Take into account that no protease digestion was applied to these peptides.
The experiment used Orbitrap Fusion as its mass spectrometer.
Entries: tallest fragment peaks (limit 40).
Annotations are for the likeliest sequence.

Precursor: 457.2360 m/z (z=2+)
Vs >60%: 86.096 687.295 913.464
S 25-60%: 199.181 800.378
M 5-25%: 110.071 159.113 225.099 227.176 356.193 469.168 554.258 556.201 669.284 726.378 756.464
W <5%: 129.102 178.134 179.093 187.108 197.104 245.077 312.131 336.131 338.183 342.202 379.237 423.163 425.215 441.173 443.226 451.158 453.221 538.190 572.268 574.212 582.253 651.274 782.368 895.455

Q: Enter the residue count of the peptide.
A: The peptide has 8 residues.

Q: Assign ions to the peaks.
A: y3 (356.193) | y4 (443.226) | y5 (572.268) | y6 (687.295) | y7 (800.378) | b2 (227.176) | b3 (342.202) | b7 (782.368) | y3-H2O (338.183) | y4-H2O (425.215) | y5-H2O (554.258) | y6-H2O (669.284) | a2 (199.181) | parent (913.464) | internal SH-CO (197.104) | internal SH (225.099) | internal DE (245.077) | internal SHS (312.131) | internal ESHS (441.173) | internal DESH (469.168) | Imm-L/I (86.096) | Imm-H (110.071)

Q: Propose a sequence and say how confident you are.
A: ILDESHSI
Posterior probability: 99%
Not ruled out: none

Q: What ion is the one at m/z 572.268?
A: m/z 572.268, ion y5, the last 5 residues (ESHSI), charge 1+.

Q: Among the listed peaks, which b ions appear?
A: b2, b3 and b7.

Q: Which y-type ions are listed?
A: y3, y4, y5, y6 and y7.

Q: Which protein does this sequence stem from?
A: Chromodomain-helicase-DNA-binding protein 8 (CHD8, Q9HCK8), residues 729 to 736.